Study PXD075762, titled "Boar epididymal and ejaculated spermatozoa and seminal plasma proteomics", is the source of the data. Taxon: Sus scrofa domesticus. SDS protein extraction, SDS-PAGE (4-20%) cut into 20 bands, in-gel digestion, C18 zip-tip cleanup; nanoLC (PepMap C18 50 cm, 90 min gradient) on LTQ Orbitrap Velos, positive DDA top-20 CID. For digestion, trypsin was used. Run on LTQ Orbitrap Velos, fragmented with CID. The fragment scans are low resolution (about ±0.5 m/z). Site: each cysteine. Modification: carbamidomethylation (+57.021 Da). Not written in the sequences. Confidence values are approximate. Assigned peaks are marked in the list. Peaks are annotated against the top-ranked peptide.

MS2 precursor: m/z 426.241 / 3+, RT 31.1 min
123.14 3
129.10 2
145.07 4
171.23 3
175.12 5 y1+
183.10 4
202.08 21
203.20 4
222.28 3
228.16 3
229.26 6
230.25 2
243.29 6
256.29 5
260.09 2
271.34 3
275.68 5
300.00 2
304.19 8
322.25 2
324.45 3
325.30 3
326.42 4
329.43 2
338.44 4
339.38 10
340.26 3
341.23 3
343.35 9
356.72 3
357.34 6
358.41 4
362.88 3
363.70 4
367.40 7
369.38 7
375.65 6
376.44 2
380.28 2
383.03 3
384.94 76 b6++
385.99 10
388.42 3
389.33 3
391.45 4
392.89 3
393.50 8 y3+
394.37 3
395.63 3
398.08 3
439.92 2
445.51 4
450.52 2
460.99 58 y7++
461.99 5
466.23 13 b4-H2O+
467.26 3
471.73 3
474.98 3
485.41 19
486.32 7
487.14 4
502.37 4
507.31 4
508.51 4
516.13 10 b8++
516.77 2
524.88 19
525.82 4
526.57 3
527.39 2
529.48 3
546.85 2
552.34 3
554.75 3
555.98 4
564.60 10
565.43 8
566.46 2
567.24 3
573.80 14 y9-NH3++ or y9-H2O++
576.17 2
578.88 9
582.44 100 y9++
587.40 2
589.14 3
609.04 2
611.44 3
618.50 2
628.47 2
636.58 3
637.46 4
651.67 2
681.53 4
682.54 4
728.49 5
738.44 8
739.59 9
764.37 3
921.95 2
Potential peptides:
  IIEKWVDFAR (99%)
Mods: none; Formula: C61H93N15O15; Bonds covered: 6 of 9; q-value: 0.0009